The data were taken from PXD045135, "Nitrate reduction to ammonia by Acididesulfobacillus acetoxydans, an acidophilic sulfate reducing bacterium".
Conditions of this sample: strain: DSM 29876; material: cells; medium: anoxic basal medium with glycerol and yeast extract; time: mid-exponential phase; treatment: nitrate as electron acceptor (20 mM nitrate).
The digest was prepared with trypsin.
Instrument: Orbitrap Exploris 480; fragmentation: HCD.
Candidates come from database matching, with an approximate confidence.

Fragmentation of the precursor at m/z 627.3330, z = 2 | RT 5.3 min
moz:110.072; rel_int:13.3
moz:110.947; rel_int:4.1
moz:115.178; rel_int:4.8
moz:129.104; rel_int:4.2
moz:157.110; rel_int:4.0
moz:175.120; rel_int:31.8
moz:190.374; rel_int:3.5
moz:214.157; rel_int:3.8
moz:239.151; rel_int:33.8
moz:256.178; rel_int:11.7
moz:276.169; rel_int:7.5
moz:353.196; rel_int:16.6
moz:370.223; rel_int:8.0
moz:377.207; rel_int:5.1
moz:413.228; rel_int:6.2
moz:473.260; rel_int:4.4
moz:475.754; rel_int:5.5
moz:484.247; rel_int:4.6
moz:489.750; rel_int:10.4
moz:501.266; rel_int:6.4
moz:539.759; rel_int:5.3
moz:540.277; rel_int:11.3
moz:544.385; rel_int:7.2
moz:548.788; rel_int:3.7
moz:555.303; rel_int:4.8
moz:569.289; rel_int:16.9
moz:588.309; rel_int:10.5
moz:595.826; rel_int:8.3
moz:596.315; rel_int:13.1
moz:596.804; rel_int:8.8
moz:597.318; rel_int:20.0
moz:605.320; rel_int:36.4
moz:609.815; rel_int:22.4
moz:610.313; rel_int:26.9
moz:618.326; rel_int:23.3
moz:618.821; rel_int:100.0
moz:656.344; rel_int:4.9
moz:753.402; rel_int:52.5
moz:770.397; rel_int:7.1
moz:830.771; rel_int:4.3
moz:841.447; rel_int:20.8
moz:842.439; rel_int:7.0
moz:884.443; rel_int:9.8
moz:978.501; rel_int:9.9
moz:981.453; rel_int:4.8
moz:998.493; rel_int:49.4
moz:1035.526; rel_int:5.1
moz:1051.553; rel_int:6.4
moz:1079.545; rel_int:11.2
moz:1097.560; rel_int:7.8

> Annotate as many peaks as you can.
immonium H 110.072, y1-H2O 157.110, y1 175.120, b2-NH3 239.151, b2 256.178, y2 276.169, b3-NH3 353.196, b3 370.223, y7 2+ 377.207, y3 413.228, b9 2+ 489.750, b4 501.266, b10 2+ 540.277, y5 555.303, y10-NH3 2+ 569.289, prec-H2O 2+ 618.326, prec-NH3 2+ 618.821, y6 656.344, y7 753.402, b7 770.397, b8 841.447, y8 884.443, b9 978.501, y9-NH3 981.453, y9 998.493, a10 1051.553, b10 1079.545

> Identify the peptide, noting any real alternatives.
VRNMPTAAHTR [99%]

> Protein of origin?
8-amino-7-oxononanoate synthase (DEACI_1361, A0A8S0W2I6), residues 366 to 376.

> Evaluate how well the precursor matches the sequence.
Since the calculated m/z is 627.3302, the error works out to +4.4 ppm.

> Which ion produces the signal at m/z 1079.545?
The ion at m/z 1079.545 is b10, corresponding to the first 10 residues (VRNMPTAAHT), charge 1+.